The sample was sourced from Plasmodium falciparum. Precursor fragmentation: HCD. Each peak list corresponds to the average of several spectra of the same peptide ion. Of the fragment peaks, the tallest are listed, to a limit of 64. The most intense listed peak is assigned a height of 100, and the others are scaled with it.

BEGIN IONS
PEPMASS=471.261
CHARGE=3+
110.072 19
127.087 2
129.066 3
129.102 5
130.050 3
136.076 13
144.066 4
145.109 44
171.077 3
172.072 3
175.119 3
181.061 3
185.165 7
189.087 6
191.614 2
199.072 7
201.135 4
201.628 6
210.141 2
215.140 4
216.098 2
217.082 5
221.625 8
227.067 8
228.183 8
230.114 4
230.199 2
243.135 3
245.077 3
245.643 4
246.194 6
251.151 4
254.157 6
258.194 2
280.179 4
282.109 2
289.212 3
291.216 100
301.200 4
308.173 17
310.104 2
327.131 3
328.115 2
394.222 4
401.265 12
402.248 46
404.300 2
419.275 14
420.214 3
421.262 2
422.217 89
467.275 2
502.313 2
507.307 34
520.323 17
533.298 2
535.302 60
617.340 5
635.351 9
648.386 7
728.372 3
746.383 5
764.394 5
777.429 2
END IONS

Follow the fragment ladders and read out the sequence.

The neutral mass calculated from the precursor m/z 471.261 and charge 3+ is 1410.761 Da.

From a start of water plus a proton (19.018), the y ions read from the C-terminal end:
y1 291.216: +272.198 = K(+144.10)
y2 419.275: +128.059 = Q
y3 520.323: +101.048 = T
y4 635.351: +115.028 = D
y5 764.394: +129.043 = E
Remainder from the last y ion to MH+: 647.37 = a gap that this step does not resolve

Reading from the N-terminal end, the b series starts at a proton (1.007):
b1 308.173: +307.166 = Y with the terminal +144.10
b2 422.217: +114.044 = N
b3 535.302: +113.085 = L/I
b4 648.386: +113.084 = L/I
b5 777.429: +129.043 = E

We match the spectrum to (itraq4)-YNILEDTQK(itraq4), calculated mass 1410.760 Da. The steps do not tell L from I, so the letters chosen there are not shown by the ladders.

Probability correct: 0.99
Fragment matches:
  291.216 y1
  422.217 b2
  535.302 b3
  402.248 y2-NH3
  145.109 tag ion
  507.307 a3
  308.173 b1
  520.323 y3
  419.275 y2
  136.076 Imm-Y
  401.265 y2-H2O
  635.351 y4
  227.067 int. ED-H2O
  648.386 b4
  199.072 int. DT-H2O
  189.087 int. DT-CO
  201.628 y2-NH3^2
  764.394 y5
  617.340 y4-H2O
  746.383 y5-H2O
  217.082 int. DT
  394.222 a2
  280.179 a1
  215.140 int. LE-CO
  230.114 int. TQ
  245.077 int. ED
  243.135 int. LE
  502.313 y3-H2O
  210.141 y2^2
  777.429 b5